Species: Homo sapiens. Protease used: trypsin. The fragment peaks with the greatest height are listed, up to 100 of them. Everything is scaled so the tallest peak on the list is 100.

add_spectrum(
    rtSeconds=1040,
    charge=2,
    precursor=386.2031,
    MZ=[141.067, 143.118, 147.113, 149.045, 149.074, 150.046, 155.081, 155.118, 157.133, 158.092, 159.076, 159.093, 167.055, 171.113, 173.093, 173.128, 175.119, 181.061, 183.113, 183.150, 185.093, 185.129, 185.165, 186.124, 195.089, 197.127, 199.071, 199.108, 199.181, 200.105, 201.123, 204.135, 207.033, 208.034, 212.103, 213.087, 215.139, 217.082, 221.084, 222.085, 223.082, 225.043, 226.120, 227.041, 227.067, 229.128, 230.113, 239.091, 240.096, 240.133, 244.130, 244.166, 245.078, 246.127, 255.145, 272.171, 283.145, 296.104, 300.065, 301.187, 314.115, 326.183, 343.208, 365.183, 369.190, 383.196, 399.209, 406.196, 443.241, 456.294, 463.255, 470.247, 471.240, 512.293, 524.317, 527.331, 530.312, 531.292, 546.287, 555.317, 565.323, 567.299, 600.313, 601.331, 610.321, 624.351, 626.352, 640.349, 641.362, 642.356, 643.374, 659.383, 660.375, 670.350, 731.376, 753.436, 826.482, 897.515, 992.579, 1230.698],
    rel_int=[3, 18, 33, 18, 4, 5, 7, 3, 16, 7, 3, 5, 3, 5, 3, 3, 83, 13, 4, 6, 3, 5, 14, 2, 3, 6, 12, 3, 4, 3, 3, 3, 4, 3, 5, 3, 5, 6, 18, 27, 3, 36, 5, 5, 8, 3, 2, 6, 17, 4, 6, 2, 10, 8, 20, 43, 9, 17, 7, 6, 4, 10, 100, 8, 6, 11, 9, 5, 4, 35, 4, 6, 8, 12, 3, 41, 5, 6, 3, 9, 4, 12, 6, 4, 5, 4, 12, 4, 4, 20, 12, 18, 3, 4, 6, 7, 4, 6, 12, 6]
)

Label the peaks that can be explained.
- y(1), 175.12
- y(2), 272.17
- y(3), 343.21
- y(4), 456.29
- y(5), 527.33
- y(6), 642.36
- b(2), 245.08
- y(1)-NH3, 158.09
- y(2)-NH3, 255.15
- y(3)-NH3, 326.18
- y(6)-H2O, 624.35
- b(2)-H2O, 227.07
- a(2), 217.08

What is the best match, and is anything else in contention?
EDAIAPR
Confidence: 99%

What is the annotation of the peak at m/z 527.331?
m/z 527.331 is identified as y(5), representing the last 5 residues (AIAPR), charge 1+.

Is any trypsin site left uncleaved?
No missed sites.

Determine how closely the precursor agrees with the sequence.
From the calculated m/z, 386.2034, an error of -0.8 ppm follows.